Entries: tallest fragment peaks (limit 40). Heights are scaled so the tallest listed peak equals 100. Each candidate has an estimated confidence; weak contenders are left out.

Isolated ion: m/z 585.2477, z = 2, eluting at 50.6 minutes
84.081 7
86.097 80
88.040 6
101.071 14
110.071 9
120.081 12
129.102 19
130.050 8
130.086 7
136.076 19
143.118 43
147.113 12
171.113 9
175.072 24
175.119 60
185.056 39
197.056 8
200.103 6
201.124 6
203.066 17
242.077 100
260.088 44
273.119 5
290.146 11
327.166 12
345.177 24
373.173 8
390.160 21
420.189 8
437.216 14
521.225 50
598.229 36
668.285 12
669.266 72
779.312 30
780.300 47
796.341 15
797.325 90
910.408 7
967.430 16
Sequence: unassigned
Precursor neutral mass: 1168.481 Da

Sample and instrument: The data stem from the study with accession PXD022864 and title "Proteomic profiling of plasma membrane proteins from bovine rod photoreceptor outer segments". Species in the dataset: Bos taurus and Mus musculus. Conditions of this sample: material: retina serial section; section number: 2. Peptides were generated by digestion with trypsin. Instrument used: Q Exactive HF. Fragmentation used: HCD.